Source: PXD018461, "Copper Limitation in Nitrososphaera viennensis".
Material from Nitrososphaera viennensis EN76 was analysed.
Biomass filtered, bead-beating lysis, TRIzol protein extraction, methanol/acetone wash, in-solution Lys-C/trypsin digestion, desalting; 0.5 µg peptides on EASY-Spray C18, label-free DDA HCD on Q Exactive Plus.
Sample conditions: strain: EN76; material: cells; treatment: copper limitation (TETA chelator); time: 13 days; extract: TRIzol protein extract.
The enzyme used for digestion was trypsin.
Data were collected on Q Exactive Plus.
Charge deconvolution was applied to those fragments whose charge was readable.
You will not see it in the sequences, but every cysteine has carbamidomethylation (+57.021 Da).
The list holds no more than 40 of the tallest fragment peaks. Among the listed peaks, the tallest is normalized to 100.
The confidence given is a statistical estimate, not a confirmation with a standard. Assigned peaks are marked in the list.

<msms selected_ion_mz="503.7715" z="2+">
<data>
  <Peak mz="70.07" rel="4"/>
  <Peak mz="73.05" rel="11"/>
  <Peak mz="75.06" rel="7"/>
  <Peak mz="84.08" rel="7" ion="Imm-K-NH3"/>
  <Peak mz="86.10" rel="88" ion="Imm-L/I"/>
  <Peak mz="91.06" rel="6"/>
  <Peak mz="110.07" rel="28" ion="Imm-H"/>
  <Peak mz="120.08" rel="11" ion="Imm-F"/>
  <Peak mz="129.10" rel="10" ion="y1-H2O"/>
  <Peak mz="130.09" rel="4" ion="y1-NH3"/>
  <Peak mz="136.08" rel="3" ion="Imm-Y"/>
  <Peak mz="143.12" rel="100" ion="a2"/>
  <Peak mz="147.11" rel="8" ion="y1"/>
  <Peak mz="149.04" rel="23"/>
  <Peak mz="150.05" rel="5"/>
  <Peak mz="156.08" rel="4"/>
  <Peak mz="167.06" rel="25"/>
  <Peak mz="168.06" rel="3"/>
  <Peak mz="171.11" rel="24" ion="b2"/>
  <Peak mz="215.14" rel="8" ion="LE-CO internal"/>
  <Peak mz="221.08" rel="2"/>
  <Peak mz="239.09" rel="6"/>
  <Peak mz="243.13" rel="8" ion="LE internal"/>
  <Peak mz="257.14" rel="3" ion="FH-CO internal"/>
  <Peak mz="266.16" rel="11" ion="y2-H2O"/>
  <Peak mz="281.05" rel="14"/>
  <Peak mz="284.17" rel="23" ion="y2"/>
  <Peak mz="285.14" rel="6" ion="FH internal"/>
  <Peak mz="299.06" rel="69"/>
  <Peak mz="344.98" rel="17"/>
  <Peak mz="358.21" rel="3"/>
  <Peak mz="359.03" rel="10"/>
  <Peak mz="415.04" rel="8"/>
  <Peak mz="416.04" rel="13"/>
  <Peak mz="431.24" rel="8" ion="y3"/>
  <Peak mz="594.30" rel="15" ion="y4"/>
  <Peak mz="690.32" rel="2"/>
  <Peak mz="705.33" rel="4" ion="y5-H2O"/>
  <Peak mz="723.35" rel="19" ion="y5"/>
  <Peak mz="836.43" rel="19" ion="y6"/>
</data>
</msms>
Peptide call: GILEYFHK (prob. 99%)
Elemental formula: C49H71N11O12 | Theoretical neutral mass: 1005.5284 Da | Backbone bonds with an ion: 6 of 7 | Species: Nitrososphaera viennensis